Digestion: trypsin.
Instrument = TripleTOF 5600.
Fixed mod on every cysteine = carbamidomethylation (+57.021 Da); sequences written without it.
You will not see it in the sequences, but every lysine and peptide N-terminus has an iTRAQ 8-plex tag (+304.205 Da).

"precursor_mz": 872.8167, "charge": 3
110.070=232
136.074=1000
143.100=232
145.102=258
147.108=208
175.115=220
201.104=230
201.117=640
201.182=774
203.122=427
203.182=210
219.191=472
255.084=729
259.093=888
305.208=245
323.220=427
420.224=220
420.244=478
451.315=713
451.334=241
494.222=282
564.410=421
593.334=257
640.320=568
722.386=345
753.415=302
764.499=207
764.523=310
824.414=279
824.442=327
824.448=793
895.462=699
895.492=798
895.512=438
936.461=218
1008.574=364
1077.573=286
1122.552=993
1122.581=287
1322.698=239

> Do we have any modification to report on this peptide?
Yes, the peptide is modified: deamidation on N1.

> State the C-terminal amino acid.
That is lysine (K).

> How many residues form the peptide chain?
Residues: 19.

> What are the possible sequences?
N(deam)GYLAALSASSYSYVSLLK
P(correct): 0.99

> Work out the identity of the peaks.
451.315 -> y1, 564.410 -> y2, 764.523 -> y4, 420.244 -> b1, 640.320 -> b3, 753.415 -> b4, 824.448 -> b5, 895.492 -> b6, 1008.574 -> b7, 1322.698 -> b11-H2O, 136.074 -> Y immonium